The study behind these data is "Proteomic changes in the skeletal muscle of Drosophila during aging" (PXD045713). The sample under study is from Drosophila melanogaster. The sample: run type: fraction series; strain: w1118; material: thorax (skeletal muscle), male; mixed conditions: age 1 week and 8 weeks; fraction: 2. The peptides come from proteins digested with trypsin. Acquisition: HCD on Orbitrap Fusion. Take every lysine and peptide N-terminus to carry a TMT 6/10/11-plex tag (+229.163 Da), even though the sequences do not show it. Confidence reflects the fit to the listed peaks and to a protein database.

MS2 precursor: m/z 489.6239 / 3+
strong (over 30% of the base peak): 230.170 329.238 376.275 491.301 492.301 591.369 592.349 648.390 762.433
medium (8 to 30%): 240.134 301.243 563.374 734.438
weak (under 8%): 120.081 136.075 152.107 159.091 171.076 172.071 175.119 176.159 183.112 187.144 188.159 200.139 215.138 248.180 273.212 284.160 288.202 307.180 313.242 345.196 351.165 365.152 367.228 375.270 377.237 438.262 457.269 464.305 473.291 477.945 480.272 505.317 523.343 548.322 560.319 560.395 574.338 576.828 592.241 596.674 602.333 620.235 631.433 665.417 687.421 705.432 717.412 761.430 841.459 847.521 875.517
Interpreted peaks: 376.275 -> y1, 491.301 -> y2, 592.349 -> y3, 705.432 -> y4, 329.238 -> b1, 492.301 -> b2, 591.369 -> b3, 648.390 -> b4, 762.433 -> b5, 875.517 -> b6, 473.291 -> y2-H2O, 574.338 -> y3-H2O, 687.421 -> y4-H2O, 301.243 -> a1, 464.305 -> a2, 563.374 -> a3, 734.438 -> a5, 847.521 -> a6, 172.071 -> int(GN), 187.144 -> int(LT-CO), 215.138 -> int(LT), 136.075 -> immonium Y, 230.170 -> whole tag
Top hit: VYVGNLTDK 99%
PTMs: only the fixed ones
Molecular formula: C61[13C]8H113N13[15N]2O19
Calculated monoisotopic mass: 1465.8546 Da
Error: -3.2 ppm
Share of listed intensity explained: 85%
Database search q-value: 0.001
Protein: RNA-binding protein Rsf1 (Rsf1, Q24491)
Location: 9-17
Precursor neutral mass: 1465.850 Da
Stretches of unproven order: none